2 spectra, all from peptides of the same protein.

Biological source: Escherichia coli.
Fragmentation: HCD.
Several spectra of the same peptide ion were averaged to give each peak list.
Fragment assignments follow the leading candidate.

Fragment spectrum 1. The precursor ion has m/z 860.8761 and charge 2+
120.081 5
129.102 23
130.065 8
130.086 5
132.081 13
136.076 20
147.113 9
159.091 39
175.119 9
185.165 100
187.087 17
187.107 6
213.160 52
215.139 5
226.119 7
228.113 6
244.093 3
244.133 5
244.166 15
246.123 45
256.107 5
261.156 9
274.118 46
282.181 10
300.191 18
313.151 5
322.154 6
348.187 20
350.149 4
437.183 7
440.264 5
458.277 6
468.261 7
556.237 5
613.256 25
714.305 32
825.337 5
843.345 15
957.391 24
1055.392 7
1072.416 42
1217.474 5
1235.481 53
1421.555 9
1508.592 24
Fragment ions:
y1	147.113
y2	261.156
y3	348.187
y4	556.237
y5	613.256
y6	714.305
y7	843.345
y8	957.391
y9	1072.416
y10	1235.481
y11	1421.555
y12	1508.592
b2	213.160
b3	300.191
y1-H2O	129.102
y1-NH3	130.086
y7-H2O	825.337
y9-NH3	1055.392
y10-H2O	1217.474
b3-H2O	282.181
b4-H2O	468.261
a2	185.165
internal-VS	187.107
internal-NE	244.093
internal-SW-CO	246.123
internal-SW-H2O	256.107
internal-SW	274.118
internal-WY-CO	322.154
internal-WY	350.149
internal-SWY	437.183
immonium Y	136.076
immonium W	159.091
Assignment: LVSWYDNETGY(+44.99)SNK 0.99

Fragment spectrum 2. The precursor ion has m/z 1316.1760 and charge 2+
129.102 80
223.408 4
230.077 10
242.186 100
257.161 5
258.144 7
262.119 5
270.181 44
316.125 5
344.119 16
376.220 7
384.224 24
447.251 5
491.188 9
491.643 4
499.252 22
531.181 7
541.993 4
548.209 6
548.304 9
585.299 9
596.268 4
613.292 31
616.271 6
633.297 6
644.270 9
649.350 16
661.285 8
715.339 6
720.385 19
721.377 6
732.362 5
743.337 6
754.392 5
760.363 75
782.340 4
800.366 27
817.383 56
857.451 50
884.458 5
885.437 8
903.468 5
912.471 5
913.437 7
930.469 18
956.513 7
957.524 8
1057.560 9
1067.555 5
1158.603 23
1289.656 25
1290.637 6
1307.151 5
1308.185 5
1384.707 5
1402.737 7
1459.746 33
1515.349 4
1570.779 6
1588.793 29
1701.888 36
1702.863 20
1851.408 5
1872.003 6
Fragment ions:
y3	376.220
y4	447.251
y5	548.304
y6	649.350
y7	720.385
y8	857.451
y9	956.513
y10	1057.560
y11	1158.603
y12	1289.656
y13	1402.737
y14	1459.746
y15	1588.793
y16	1701.888
y18	1872.003
b2	270.181
b3	384.224
b4	499.252
b5	613.292
b6	760.363
b7	817.383
b8	930.469
y2-H2O	257.161
y2-NH3	258.144
y13-H2O	1384.707
y14-H2O++	721.377
y15-H2O	1570.779
b5-NH3	596.268
b6-NH3	743.337
b7-NH3	800.366
b8-H2O	912.471
b8-NH3	913.437
a1	129.102
a2	242.186
a5	585.299
a6	732.362
precursor-H2O++	1307.151
internal-ND	230.077
internal-NF	262.119
internal-NDN	344.119
internal-NDNF	491.188
y9 isotope	957.524
y12 isotope	1290.637
y16 isotope	1702.863
Assignment: (+57.02)-VINDNFGIIEGLMTTVHATTATQK 0.99

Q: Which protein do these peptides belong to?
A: Glyceraldehyde-3-phosphate dehydrogenase A (gapA, P0A9B2).

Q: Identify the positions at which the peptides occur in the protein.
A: VINDNFGIIEGLMTTVHATTATQK (161-184), LVSWYDNETGYSNK (308-321).

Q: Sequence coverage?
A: Coverage by residue: 38 of 331 (11%).